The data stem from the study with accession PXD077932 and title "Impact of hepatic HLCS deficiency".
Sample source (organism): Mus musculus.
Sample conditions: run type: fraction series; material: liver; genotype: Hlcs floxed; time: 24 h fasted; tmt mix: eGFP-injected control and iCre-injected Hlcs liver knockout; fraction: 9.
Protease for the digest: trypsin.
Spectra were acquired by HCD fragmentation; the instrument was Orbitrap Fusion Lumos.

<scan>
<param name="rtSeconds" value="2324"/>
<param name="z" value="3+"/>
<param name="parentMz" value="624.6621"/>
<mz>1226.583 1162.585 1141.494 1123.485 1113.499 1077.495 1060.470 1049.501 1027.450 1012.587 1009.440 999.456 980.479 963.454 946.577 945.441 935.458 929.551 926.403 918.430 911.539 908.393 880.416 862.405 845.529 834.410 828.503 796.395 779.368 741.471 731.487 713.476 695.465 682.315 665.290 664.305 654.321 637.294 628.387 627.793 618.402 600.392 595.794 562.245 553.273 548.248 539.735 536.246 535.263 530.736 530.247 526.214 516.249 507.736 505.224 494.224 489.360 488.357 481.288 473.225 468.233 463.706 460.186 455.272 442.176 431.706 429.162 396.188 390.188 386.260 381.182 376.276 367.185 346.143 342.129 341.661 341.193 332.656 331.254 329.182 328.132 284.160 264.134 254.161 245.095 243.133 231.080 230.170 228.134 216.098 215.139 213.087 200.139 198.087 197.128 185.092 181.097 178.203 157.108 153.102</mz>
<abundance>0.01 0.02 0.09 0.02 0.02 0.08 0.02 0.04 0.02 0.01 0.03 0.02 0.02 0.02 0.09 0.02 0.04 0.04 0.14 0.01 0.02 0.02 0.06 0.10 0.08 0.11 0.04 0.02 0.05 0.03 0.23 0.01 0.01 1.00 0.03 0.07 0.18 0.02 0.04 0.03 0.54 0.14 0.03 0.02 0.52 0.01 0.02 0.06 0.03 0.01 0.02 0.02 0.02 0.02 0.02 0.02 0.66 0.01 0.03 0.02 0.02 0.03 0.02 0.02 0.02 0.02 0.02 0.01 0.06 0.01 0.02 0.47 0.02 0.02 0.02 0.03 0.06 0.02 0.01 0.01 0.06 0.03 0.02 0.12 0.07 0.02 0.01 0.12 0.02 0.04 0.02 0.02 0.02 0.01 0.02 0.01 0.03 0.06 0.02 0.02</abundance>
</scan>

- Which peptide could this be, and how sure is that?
  RPSPDEPM(ox)TNLELK(tmt)
Conf.: 99%

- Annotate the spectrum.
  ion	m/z
internal PS	185.092
internal TN-H2O	198.087
internal NL-CO	200.139
internal PD	213.087
internal LE-CO	215.139
internal TN	216.098
internal NL	228.134
whole tag	230.170
internal LE	243.133
internal PM(ox)	245.095
b2	254.161
internal PM(ox)T-H2O	328.132
internal TNL	329.182
b6-H2O 2+	332.656
b3	341.193
b6 2+	341.661
internal PDE	342.129
internal PM(ox)T	346.143
y1	376.276
b7-H2O 2+	381.182
b7 2+	390.188
internal SPDE	429.162
internal PM(ox)TN	460.186
b8 2+	463.706
y2	489.360
b9-H2O 2+	505.224
internal PSPDE	526.214
b5-H2O	535.263
b5-NH3	536.246
b5	553.273
b10-H2O 2+	562.245
y3-H2O	600.392
y3	618.402
b11 2+	627.793
a6	654.321
b6-H2O	664.305
b6-NH3	665.290
b6	682.315
y4-H2O	713.476
y4	731.487
b7	779.368
y5-NH3	828.503
y5	845.529
b8-CH4SO	862.405
b8-H2O	908.393
b8	926.403
y6-NH3	929.551
y6	946.577
b9-CH4SO	963.454
a9	999.456
b9-H2O	1009.440
b9	1027.450
b10-CH4SO	1077.495
a10	1113.499
b10-H2O	1123.485
b10	1141.494

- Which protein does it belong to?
  Cysteine and histidine-rich domain-containing protein 1 (Chordc1, Q9D1P4), residues 108 to 121.

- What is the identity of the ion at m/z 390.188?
  The peak at m/z 390.188 is b7 2+: the first 7 residues (RPSPDEP), charge 2+.